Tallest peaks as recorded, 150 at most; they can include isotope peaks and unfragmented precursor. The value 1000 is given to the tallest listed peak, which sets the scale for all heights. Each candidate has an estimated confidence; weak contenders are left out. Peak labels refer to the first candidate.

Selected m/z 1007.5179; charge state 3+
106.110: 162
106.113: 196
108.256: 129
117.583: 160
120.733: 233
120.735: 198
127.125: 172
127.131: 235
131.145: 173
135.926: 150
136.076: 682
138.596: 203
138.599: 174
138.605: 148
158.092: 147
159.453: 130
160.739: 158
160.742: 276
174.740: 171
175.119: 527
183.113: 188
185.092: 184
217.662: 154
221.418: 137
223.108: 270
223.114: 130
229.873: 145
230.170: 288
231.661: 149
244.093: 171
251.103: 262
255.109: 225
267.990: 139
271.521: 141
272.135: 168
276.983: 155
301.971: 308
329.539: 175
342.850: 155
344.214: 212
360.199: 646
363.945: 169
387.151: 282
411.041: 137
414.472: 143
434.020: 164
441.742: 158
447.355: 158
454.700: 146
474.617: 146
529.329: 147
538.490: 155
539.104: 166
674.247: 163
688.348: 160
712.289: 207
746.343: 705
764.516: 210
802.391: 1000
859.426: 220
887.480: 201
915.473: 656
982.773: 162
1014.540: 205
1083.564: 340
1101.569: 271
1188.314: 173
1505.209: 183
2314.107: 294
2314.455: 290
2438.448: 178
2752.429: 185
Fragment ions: 175.119 (y1 +R) | 360.199 (y3 +AN) | 746.343 (y7) | 859.426 (y8 +I) | 344.214 (b1 +[TMT6plex]-N) | 688.348 (b4 +QES) | 802.391 (b5 +N) | 915.473 (b6 +L) | 1014.540 (b7 +V) | 1101.569 (b8 +S) | 158.092 (y1-NH3) | 272.135 (y2-NH3) | 1083.564 (b8-H2O) | 887.480 (a6) | 387.151 (internal PSSD) | 136.076 (Imm-Y) | 230.170 (tag ion) | 127.125 (reporter) | 127.131 (reporter) | 131.145 (reporter)
Sequence: [TMT6plex]-NQESNLVSYLTDLDQLVIPSSDANR
Match confidence: 90%
Molecular formula: C126[13C]4H211N34[15N]O47 | Theoretical neutral mass: 3019.5301 Da | Error: +0.6 ppm | Explained intensity: 44% | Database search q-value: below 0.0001 | From protein: Insulator binding factor 2 (Ibf2, Q9VHG6) | Protein positions: 118-142 | Measured neutral mass: 3019.532 Da | Order taken from the database: Q2-S4, Y9-V17, P19-D22, A23-N24

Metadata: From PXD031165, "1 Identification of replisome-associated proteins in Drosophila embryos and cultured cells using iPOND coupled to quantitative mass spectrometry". Organism of origin: Drosophila melanogaster. Sample conditions: material: whole embryos; time: 3-5 h after egg laying (post-MZT); extract: iPOND streptavidin pull-down of EdU-labelled nascent chromatin; multiplexed conditions: EdU pulse and thymidine chase replicates. Digested with trypsin. Method used for fragmentation: HCD.